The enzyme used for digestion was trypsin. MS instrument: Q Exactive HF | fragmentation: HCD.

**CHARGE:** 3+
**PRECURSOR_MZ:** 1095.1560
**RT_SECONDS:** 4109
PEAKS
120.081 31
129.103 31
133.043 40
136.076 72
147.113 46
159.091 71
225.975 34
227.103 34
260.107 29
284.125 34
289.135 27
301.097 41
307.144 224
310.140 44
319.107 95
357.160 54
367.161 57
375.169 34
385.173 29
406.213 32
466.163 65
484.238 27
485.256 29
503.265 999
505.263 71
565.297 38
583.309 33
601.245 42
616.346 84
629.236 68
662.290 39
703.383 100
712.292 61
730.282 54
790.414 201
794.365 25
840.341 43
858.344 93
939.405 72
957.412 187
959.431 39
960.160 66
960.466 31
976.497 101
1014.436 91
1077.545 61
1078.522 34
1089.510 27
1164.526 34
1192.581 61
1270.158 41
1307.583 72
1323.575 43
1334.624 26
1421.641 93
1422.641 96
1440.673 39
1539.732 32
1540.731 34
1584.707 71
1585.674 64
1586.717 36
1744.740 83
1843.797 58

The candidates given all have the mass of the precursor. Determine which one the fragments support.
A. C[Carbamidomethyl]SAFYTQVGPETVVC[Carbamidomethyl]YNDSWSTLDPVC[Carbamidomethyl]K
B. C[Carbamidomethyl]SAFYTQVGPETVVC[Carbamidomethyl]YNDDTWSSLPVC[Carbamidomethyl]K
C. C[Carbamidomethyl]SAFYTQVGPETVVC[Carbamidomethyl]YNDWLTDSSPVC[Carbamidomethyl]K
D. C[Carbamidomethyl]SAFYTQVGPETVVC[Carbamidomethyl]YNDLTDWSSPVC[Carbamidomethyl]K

Answer: B

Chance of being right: 99%
Assignments: 503.265: y4, 307.144: y2, 790.414: y7, 957.412: b8, 976.497: y8, 703.383: y6, 1422.641: b13-H2O, 319.107: b3, 1421.641: y12, 858.344: b7, 1014.436: b9, 616.346: y5, 1744.740: y14, 136.076: immonium Y, 1307.583: y11, 939.405: b8-H2O, 1584.707: y13, 159.091: immonium W, 629.236: b5, 1077.545: y9, 1192.581: y10, 1843.797: y15, 357.160: int PVC[Carbamidomethyl], 730.282: b6, 147.113: y1, 1323.575: b12-H2O, 840.341: b7-H2O, 601.245: a5, 301.097: b3-H2O, 133.043: a1, 1440.673: b13, 1540.731: b14 isotope, 227.103: int PE, 375.169: int TWS, 284.125: int GPE, 406.213: y3, 1539.732: b14, 120.081: immonium F, 129.103: y1-H2O, 485.256: y4-H2O, 385.173: int GPET, 260.107: int VC[Carbamidomethyl], 289.135: y2-H2O